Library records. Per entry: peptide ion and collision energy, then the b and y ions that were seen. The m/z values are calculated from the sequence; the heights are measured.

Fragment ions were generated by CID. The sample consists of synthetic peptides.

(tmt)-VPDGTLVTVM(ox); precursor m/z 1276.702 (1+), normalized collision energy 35
541.318 48 b3
598.340 2 b4
699.387 10 b5
736.391 1 y7
812.472 31 b6
911.540 82 b7
948.471 43 y9
1012.588 46 b8
1111.656 100 b9

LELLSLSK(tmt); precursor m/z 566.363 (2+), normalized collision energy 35
243.134 12 b2
332.216 2 y4(2+)
356.218 25 b3
376.276 63 y1
388.758 3 y5(2+)
445.300 39 y6(2+)
463.308 100 y2
469.302 28 b4
509.821 4 y7(2+)
556.334 48 b5
576.392 29 y3
663.424 58 y4
669.418 49 b6
756.450 20 b7
776.508 16 y5
889.592 7 y6

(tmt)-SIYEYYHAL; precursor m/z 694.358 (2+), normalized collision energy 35
340.198 5 y3
503.261 2 y4
593.350 100 b3
628.811 84 b8(2+)
666.325 5 y5
722.392 9 b4
885.456 14 b5
958.430 1 y7
1048.519 44 b6

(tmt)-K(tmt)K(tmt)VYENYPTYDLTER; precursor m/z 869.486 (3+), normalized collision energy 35
472.847 6 b2(2+)
518.293 31 y4
522.381 7 b3(2+)
587.428 4 b1
603.913 10 b4(2+)
633.320 2 y5
668.434 21 b5(2+)
725.455 41 b6(2+)
796.384 3 y6
806.987 49 b7(2+)
831.886 5 y13(2+)
897.431 5 y7
906.037 6 b9(2+)
944.686 2 b2
987.569 5 b10(2+)
994.484 36 y8
1010.515 6 y14(2+)
1043.754 3 b3
1045.082 100 b11(2+)
1101.624 8 b12(2+)
1152.148 3 b13(2+)
1157.547 7 y9
1206.818 3 b4
1216.669 28 b14(2+)
1271.590 11 y10
1335.860 2 b5
1400.633 3 y11
1449.903 2 b6
1563.696 6 y12
1612.967 3 b7
1662.765 1 y13